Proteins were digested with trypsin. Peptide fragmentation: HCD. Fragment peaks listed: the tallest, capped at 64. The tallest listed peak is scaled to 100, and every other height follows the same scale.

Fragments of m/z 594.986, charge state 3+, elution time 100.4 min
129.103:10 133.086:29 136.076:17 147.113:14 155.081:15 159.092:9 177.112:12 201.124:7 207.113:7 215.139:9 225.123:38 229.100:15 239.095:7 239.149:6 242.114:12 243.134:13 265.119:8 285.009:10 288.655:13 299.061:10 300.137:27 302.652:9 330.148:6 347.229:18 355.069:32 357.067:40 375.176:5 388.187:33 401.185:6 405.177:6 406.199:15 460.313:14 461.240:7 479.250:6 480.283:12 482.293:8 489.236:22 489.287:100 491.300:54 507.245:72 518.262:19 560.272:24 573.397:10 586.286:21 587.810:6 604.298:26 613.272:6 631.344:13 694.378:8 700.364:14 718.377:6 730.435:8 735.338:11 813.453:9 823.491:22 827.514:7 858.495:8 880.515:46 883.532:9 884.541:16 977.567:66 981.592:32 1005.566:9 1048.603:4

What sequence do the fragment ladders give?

For precursor m/z 594.986 and charge 3+: neutral mass 1781.936 Da.

Beginning at water plus a proton (19.018), read the y ions from the C-terminus:
y1 147.113: +128.095 = K
y3 347.229: +200.116 = a gap that may be L/I + S, or T + V (this step gives no order)
y4 460.313: +113.084 = L/I
y5 573.397: +113.084 = L/I
y7 823.491: +250.094 = a gap that may be S + Y (this step gives no order)
y8 880.515: +57.024 = G
y9 977.567: +97.052 = P
y10 1048.603: +71.036 = A
Taking the last y ion from MH+ leaves 734.34 = an open gap

b ladder (N-terminus first), start = proton (1.007):
b2 243.134: +242.127 = a gap that may be E + L/I, or K + N (this step gives no order)
b3 406.199: +163.065 = Y
b4 507.245: +101.046 = T
b5 604.298: +97.053 = P
b6 735.338: +131.040 = M

Putting the steps together: [242.127]YTPMAPG[250.094]LL[200.116]K. This is not a full sequence. Any L could be I.

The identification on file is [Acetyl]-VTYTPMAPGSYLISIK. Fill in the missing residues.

242.127 = [Acetyl]-VT (calculated 242.127)
250.094 = SY (calculated 250.095)
200.116 = SI (calculated 200.116)
Calculated mass 1781.927 Da; observed 1781.936 Da.

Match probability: 0.99
Interpreted peaks:
- 147.113: y1
- 347.229: y3
- 460.313: y4
- 573.397: y5
- 823.491: y7
- 880.515: y8
- 977.567: y9
- 489.287: y9++
- 1048.603: y10
- 243.134: b2
- 406.199: b3
- 507.245: b4
- 604.298: b5
- 735.338: b6
- 129.103: y1-H2O
- 480.283: y9-H2O++
- 225.123: b2-H2O
- 388.187: b3-H2O
- 489.236: b4-H2O
- 586.286: b5-H2O
- 215.139: a2
- 479.250: a4
- 155.081: internal PG
- 201.124: internal IS
- 229.100: internal PM
- 242.114: internal PGS
- 265.119: internal TY
- 300.137: internal PMA
- 330.148: internal TPM
- 401.185: internal TPMA
- 405.177: internal PGSY
- 518.262: internal PGSYL
- 631.344: internal PGSYLI
- 136.076: imm Y